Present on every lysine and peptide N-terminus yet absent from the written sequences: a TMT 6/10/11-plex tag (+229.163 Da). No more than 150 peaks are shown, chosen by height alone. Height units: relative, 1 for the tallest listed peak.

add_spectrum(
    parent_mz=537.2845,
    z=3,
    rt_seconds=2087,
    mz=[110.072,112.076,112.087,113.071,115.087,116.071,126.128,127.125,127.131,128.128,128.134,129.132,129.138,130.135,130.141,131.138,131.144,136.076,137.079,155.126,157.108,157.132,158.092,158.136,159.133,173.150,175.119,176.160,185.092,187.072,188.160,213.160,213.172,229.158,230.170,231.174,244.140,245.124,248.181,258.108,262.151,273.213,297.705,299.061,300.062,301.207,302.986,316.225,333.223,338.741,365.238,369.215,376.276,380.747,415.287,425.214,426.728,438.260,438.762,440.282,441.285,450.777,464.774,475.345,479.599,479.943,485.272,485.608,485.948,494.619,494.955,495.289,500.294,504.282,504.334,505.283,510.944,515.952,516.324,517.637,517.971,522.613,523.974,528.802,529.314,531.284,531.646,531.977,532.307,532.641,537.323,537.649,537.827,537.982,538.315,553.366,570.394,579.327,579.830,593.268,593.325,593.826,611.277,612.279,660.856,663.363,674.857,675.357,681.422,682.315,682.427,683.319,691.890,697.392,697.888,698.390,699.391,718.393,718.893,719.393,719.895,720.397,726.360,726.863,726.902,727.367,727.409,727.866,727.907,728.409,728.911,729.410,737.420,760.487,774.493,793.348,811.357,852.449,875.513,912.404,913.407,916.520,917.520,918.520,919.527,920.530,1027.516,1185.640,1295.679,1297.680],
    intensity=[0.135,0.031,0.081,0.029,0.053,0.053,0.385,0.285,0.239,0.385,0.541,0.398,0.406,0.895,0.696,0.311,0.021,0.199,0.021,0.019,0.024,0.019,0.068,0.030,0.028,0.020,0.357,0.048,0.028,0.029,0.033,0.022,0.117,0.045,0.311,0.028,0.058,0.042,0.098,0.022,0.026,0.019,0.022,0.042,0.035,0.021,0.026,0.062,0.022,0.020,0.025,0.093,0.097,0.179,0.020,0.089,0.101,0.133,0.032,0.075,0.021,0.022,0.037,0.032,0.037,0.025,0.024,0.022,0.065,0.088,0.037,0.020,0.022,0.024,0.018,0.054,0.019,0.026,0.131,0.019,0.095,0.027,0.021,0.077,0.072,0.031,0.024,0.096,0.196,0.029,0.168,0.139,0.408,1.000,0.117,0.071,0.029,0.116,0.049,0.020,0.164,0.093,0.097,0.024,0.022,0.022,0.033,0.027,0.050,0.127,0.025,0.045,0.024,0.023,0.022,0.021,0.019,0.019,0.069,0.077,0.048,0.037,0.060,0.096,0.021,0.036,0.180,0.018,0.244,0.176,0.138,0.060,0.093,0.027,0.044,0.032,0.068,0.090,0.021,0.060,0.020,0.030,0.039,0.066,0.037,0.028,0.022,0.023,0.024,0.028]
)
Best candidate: ARLQTEAGEYSR
Probability: 0.99
Other possibilities: none
PTMs: only the fixed ones
Chemical formula: C65[13C]4H113N20[15N]O23
Precursor error: -6.6 ppm
Explained intensity: 51%
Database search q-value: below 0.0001
Observed mass: 1608.832 Da
Order taken from the database: none
Peak identities: 130.135 (reporter ion), 130.141 (reporter ion), 128.134 (reporter ion), 129.138 (reporter ion), 129.132 (reporter ion), 126.128 (reporter ion), 128.128 (reporter ion), 175.119 (y1), 131.138 (reporter ion), 230.170 (tag ion), 127.125 (reporter ion), 127.131 (reporter ion), 136.076 (imm Y), 593.325 (b9++), 682.315 (y6), 611.277 (y5), 593.826 (b9++ isotope), 425.214 (y3), 112.087 (imm R-NH3), 528.802 (b8++), 440.282 (b2-NH3), 553.366 (b3-NH3), 158.092 (y1-NH3), 811.357 (y7), 912.404 (y8), 244.140 (y2-H2O), 681.422 (b4-NH3), 683.319 (y6 isotope), 229.158 (b2++), 245.124 (y2-NH3), 464.774 (b6++), 674.857 (b10++), 793.348 (y7-H2O), 531.284 (precursor-H2O+++), 570.394 (b3), 231.174 (tag ion isotope), 675.357 (b10++ isotope), 262.151 (y2), 682.427 (b4-NH3 isotope), 612.279 (y5 isotope), 157.108 (y1-H2O), 1185.640 (b9), 258.108 (int. EAG), 500.294 (b7++), 441.285 (b2-NH3 isotope), 131.144 (reporter ion), 137.079 (imm Y isotope), 301.207 (b1), 593.268 (y5-H2O), 913.407 (y8 isotope), 273.213 (a1)

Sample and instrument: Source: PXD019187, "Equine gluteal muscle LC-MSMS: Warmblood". Material from Equus caballus was analysed. Recorded for this sample: strain: Warmblood; material: gluteus medius muscle; mixed groups: myofibrillar myopathy and control horses in one TMT10 set; extract: RIPA buffer protein extract, tryptic peptides. Digest: trypsin. Source instrument: Q Exactive HF.